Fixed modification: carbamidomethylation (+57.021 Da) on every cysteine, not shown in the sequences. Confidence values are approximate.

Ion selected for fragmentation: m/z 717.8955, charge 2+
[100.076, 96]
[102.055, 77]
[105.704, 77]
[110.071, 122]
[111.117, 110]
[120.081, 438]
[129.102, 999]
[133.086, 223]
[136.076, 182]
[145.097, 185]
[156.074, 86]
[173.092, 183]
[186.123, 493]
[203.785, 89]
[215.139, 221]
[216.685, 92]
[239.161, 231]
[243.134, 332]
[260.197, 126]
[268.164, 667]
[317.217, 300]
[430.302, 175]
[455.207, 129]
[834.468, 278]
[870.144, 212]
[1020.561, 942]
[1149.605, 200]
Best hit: ATLESVFQELGKL (0.99)
PTMs: none
Chemical formula: C65H107N15O21
Cleavages seen: 7 of 12
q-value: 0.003
Taxon: Mus musculus
Measured neutral mass: 1433.776 Da
Order not fixed by the main ion series: A1-T2, S5-V6, F7-E9, K12-L13
Assignments: 1020.561 -> y9, 268.164 -> b3-H2O, 186.123 -> internal GK, 120.081 -> F immonium, 243.134 -> internal LE, 317.217 -> y3, 834.468 -> y7, 215.139 -> internal TL, 1149.605 -> y10, 145.097 -> a2, 173.092 -> b2, 430.302 -> y4, 260.197 -> y2, 102.055 -> E immonium

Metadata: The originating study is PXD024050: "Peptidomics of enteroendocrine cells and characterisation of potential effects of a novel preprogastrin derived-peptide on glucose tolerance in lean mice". The sample under study is from Mus musculus. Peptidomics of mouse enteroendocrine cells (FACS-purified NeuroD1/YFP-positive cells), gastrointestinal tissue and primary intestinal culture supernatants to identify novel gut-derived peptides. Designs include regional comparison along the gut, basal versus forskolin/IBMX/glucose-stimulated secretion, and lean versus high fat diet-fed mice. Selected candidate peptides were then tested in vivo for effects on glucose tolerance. Protease treatment was omitted before the peptides were measured. The experiment used Q Exactive as its mass spectrometer.